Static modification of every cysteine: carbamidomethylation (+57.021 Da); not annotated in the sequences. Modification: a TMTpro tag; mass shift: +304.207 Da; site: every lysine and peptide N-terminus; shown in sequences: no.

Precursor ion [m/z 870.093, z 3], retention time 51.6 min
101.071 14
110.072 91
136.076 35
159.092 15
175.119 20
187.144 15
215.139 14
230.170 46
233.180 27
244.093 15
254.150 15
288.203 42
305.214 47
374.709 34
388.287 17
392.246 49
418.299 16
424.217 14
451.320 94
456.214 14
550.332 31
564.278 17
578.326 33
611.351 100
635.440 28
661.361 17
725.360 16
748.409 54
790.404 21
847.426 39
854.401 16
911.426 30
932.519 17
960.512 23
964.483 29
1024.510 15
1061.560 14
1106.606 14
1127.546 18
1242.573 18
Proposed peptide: SWM(ox)EGLTLQDYSEHCK
Estimated confidence: very high
Mods: oxidation on M3; Elemental formula: C101[13C]14H176N24[15N]4O36S2; Matched intensity: 77%; Backbone bonds with an ion: 12 of 15; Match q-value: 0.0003; Source protein: 26S proteasome non-ATPase regulatory subunit 14 (PSMD14, O00487); Position in protein: 224-239; Neutral mass: 2607.257 Da; Residues the ladder does not order: T7-Q9, S12-E13
Ions assigned: 101.071: Q immonium, 110.072: H immonium, 136.076: Y immonium, 159.092: W immonium, 187.144: int(LT-CO), 215.139: int(LT), 244.093: int(QD), 305.214: intact tag, 374.709: y3²⁺, 392.246: b1, 451.320: y1, 550.332: a2, 564.278: y6²⁺, 578.326: b2, 611.351: y2, 661.361: b3-CH4SO, 725.360: b3, 748.409: y3, 790.404: b4-CH4SO, 847.426: b5-CH4SO, 854.401: b4, 911.426: b5, 960.512: b6-CH4SO, 964.483: y5, 1024.510: b6, 1061.560: b7-CH4SO, 1127.546: y6, 1242.573: y7

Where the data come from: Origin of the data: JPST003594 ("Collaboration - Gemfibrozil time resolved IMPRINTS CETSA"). The sample was prepared from Homo sapiens. Time-resolved IMPRINTS-CETSA (thermal shift proteomics) study of PC3 prostate cancer cells treated with 1 mM gemfibrozil, to find proteins whose thermal stability changes over time after treatment. DMSO control and four treatment times (30 min, 2 h, 6 h, 12 h) in three biological replicates were TMT16-multiplexed per heating temperature and fractionated before LC-MS. Recorded for this sample: strain: PC3; fraction: 12. Digestion was done with trypsin. The fragmentation method was HCD, and the measurements were made on Q Exactive.